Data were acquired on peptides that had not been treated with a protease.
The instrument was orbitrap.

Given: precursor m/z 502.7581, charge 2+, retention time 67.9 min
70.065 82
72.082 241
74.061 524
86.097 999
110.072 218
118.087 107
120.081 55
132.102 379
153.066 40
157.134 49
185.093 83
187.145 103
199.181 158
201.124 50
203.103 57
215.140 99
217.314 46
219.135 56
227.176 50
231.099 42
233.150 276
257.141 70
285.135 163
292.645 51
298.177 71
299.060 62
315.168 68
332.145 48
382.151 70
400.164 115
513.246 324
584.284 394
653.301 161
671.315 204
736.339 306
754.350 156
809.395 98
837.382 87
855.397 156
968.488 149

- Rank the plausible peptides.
  * HFDLASTTI - 99%

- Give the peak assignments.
  74.06: immonium T | 86.10: immonium L/I | 110.07: immonium H | 120.08: immonium F | 132.10: y1 | 185.09: TT-H2O internal | 203.10: TT internal | 215.14: y2-H2O | 233.15: y2 | 257.14: a2 | 285.14: b2 | 292.65: b5(2+) | 382.15: b3-H2O | 400.16: b3 | 513.25: b4 | 584.28: b5 | 653.30: b6-H2O | 671.32: b6 | 754.35: b7-H2O | 855.40: b8-H2O

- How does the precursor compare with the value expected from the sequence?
  That is an error of +4.2 ppm, since the calculated m/z is 502.7560.

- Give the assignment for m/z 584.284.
  m/z 584.284 represents b5, namely the first 5 residues (HFDLA), charge 1+.

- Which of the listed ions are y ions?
  y1 and y2.

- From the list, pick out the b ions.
  b2, b3, b4, b5 and b6.